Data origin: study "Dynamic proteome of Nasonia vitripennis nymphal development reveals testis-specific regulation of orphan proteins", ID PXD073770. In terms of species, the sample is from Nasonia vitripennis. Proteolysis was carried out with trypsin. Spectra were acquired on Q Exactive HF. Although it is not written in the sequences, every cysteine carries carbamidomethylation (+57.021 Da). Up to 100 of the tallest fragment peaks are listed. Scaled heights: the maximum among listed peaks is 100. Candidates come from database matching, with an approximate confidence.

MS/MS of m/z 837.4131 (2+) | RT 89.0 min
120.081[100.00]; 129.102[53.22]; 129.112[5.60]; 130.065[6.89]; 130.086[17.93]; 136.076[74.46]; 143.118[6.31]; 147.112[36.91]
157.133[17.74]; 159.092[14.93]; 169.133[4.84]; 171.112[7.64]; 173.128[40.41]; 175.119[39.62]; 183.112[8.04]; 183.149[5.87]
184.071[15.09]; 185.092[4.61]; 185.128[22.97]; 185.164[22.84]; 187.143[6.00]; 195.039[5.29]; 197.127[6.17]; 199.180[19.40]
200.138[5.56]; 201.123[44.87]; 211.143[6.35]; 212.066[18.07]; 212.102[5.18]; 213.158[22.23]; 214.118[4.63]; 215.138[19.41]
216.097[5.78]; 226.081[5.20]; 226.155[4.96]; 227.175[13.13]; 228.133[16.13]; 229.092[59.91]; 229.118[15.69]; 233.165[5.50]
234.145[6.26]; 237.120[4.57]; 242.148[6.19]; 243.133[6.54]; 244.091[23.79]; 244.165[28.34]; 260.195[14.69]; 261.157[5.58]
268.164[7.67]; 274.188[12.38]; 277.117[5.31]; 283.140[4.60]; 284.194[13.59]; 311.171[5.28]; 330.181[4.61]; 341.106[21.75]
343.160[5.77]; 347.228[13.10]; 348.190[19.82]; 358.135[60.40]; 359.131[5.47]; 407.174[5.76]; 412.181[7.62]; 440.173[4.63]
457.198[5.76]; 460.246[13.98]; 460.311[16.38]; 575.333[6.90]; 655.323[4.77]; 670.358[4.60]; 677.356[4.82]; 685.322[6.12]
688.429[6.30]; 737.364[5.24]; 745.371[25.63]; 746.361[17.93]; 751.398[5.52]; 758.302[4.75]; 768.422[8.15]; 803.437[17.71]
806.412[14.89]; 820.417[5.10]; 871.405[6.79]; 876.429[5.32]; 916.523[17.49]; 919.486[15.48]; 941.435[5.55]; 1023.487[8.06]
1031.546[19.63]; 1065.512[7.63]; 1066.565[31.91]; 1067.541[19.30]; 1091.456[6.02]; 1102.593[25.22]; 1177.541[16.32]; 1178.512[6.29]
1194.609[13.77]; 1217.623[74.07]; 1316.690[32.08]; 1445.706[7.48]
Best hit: NNEVDADLDLDLSIK 99%
PTMs: none; Calculated monoisotopic mass: 1672.8156 Da; Error: -2.3 ppm; Bonds covered: 13 of 14; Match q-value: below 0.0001; Protein's organism: Nasonia vitripennis
Ion assignments:
y(1)	147.112
y(2)	260.195
y(3)	347.228
y(4)	460.311
y(5)	575.333
y(6)	688.429
y(7)	803.437
y(8)	916.523
y(9)	1031.546
y(10)	1102.593
y(11)	1217.623
y(12)	1316.690
b(2)	229.092
b(3)	358.135
b(4)	457.198
b(7)	758.302
y(1)-H2O	129.102
y(1)-NH3	130.086
b(2)-NH3	212.066
b(3)-NH3	341.106
b(4)-NH3	440.173
int NEV	343.160